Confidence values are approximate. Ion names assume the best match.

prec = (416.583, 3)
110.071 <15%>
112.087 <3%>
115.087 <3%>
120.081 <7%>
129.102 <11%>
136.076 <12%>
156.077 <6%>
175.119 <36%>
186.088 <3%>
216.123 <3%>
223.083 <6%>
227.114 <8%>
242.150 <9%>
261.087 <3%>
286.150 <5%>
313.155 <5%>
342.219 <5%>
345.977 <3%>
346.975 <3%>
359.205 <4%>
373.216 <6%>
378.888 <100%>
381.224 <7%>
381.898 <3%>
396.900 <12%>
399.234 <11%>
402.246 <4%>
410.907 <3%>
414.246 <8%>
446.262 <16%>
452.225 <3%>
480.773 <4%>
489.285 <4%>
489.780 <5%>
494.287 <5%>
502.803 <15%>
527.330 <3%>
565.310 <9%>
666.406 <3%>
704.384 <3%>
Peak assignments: 402.246 is y3 +NRL, 565.310 is y4 +Y, 446.262 is y7^2 +GLR, 502.803 is y8^2 +L, 414.246 is b4, 527.330 is b5 +L, 342.219 is b6^2 +R, 480.773 is b8^2 +YN, 704.384 is y5-NH3, 494.287 is y8-NH3^2, 227.114 is b2-NH3, 666.406 is b6-NH3, 410.907 is precursor-NH3^3, 112.087 is imm R-NH3, 136.076 is imm Y
Candidate: SRLGLRYNRL
P(correct): 0.99
Elemental formula: C54H94N20O14
Calculated monoisotopic mass: 1246.7258 Da
Explained intensity: 27%
Cleavages seen: 7 of 9
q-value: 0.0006
Protein match: Leucine-rich repeat protein SHOC-2 (SHOC2, Q9UQ13)
Taxon: Homo sapiens
Observed mass: 1246.727 Da

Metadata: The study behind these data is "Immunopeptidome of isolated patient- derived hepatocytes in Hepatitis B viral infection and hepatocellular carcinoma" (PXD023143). The origin of the sample is Homo sapiens. The sample: extract: HLA-I bound peptides (immunoprecipitation). Measurement was carried out with no protease digestion. The mass spectrometer used was Orbitrap Fusion Lumos, with HCD as the fragmentation method.